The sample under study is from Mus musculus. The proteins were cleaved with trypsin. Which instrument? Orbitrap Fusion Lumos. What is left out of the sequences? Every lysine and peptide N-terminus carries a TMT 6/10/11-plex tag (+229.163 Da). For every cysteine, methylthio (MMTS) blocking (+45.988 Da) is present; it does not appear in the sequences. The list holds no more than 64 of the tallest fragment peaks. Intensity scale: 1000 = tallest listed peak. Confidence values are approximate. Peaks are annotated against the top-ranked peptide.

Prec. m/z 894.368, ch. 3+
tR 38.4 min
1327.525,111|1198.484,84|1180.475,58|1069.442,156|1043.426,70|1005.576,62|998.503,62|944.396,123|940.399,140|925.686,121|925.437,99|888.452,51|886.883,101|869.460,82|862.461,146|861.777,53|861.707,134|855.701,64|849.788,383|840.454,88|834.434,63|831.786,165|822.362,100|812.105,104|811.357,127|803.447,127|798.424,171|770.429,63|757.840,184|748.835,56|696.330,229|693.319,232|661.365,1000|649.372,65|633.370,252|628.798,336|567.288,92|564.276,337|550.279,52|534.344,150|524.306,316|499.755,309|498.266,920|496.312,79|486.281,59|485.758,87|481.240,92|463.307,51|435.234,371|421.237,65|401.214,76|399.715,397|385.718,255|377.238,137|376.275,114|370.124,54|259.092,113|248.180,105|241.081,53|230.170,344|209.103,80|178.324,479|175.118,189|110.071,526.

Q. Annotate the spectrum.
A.
175.118: y1+ +R
401.214: y3+ +PE
498.266: y4+ +P
377.238: b1+ +F
524.306: b2+ +F
661.365: b3+ +H
798.424: b4+ +H
399.715: b4++
869.460: b5+ +A
435.234: b5++
998.503: b6+ +E
499.755: b6++
564.276: b7++ +E
628.798: b8++ +E
693.319: b9++ +E
757.840: b10++ +E
822.362: b11++ +E
886.883: b12++ +E
944.396: b13++ +D
481.240: y4-NH3+
567.288: y5-H3PO4+
696.330: y6-H3PO4+
811.357: y7-H3PO4+
940.399: y8-H3PO4+
1069.442: y9-H3PO4+
1198.484: y10-H3PO4+
1327.525: y11-H3PO4+
748.835: b10-H2O++
1043.426: b15-H3PO4++
496.312: a2+
633.370: a3+
770.429: a4+
861.707: precursor-H3PO4+++
209.103: internal HA
241.081: internal EE-H2O
259.092: internal EE
110.071: Imm-H
230.170: tag ion

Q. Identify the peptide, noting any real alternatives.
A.
1. FFHHAEEEEEEEDES[Phospho]PPER - 99%